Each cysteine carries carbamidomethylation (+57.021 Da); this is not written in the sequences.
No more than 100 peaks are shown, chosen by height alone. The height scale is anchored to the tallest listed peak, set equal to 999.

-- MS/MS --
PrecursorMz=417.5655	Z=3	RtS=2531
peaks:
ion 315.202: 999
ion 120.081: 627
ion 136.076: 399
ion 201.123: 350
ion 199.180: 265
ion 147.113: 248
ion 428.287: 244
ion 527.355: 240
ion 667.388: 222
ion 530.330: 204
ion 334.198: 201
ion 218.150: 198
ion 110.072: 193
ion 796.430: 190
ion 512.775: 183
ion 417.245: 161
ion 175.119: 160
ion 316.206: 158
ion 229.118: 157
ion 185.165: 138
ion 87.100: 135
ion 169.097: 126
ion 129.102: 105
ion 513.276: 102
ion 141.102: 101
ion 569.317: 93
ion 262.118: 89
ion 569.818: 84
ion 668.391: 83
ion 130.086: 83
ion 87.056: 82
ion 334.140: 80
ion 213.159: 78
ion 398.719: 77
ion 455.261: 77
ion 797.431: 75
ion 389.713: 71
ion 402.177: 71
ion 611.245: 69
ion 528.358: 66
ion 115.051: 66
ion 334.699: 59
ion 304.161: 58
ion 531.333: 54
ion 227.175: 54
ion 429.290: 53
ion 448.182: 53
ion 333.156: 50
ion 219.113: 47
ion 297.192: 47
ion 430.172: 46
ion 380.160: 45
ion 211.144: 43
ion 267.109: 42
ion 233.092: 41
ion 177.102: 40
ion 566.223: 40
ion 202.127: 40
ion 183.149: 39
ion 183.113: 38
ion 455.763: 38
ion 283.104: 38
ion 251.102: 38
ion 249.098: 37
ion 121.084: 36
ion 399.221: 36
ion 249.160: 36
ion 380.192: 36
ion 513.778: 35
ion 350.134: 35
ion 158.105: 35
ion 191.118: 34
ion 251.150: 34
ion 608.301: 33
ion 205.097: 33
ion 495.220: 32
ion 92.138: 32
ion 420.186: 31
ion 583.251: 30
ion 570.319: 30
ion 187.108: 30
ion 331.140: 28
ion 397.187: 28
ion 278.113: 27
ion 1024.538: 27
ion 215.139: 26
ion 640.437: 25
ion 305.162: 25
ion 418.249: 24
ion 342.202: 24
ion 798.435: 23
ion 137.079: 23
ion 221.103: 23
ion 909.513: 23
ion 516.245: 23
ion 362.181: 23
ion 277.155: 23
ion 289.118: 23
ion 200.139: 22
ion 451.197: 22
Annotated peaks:
87.056  a2
115.051  b2
120.081  immonium F
121.084  immonium F iso1
129.102  y1-H2O
130.086  y1-NH3
136.076  immonium Y
137.079  immonium Y iso1
141.102  int. PA-CO
147.113  y1
158.105  y3++
169.097  int. PA
177.102  int. GF-CO
183.149  int. LP-CO
185.165  int. IV-CO
191.118  int. FA-CO
200.139  y2-H2O
201.123  y2-NH3
202.127  y2-NH3 iso1
205.097  int. GF
211.144  int. LP
213.159  int. IV
218.150  y2
219.113  int. FA
249.160  int. YI-CO
262.118  b3
277.155  int. YI
297.192  y3-H2O
305.162  a4
315.202  y3
316.206  y3 iso1
333.156  b4
334.140  int. FAD
350.134  int. ADY
420.186  a5
428.287  y4
429.290  y4 iso1
430.172  b5-H2O
448.182  b5
527.355  y5
528.358  y5 iso1
583.251  a6
611.245  b6
640.437  y6
Plausible peptides:
1) GGFADYIVLPAK	99%
Elemental formula: C60H91N13O16
Monoisotopic mass: 1249.6707 Da
Source protein: L-threonine 3-dehydrogenase Tdh (tdh, L7VMY8)
Location: 160-171
Species: Thermoclostridium stercorarium
Peptide ends: one end was not made by the enzyme

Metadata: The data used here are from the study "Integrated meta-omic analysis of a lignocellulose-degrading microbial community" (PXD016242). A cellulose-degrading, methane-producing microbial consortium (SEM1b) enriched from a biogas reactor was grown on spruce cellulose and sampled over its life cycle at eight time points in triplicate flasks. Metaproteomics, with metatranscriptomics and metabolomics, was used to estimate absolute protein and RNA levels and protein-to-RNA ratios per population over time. Experimental condition: organism: SEM1b microbial consortium (Ruminiclostridium thermocellum, Coprothermobacter proteolyticus, Methanothermobacter thermautotrophicus and others); material: cells from culture; medium: spruce cellulose medium; time: 38 h. Enzyme: trypsin. Fragment spectra were generated by HCD and measured on Q Exactive.